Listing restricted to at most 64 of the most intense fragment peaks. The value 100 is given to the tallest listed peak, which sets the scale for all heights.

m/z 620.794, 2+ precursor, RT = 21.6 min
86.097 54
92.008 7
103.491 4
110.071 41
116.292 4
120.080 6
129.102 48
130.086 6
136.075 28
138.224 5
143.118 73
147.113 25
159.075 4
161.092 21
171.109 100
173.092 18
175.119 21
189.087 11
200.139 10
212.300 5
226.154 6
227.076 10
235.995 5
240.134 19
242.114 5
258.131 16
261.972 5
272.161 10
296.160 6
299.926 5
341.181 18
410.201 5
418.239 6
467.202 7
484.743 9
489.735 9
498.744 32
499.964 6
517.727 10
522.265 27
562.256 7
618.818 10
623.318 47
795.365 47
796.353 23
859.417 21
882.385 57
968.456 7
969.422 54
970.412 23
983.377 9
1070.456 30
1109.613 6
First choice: VATSSGDTPSYR (confidence 99%)
Modified residues: none | Molecular formula: C51H81N15O21 | Calculated mass: 1239.5731 Da | Explained intensity: 40% | Cleavages seen: 7 of 11 | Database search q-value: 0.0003 | Stretches of unproven order: V1-A2, G6-D7, P9-Y11
Assigned peaks:
y1	175.119
y4	522.265
y5	623.318
y7	795.365
y8	882.385
y9	969.422
y10	1070.456
b3	272.161
y11-H2O++	562.256
b4-H2O	341.181
a2	143.118
Y immonium	136.075

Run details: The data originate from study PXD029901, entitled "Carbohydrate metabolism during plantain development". Origin (species): Musa AAB Group. Sample conditions: material: fruit pulp; extract: phenol extraction, ammonium acetate precipitation, tryptic digest. Protease: trypsin. Instrument = Q Exactive.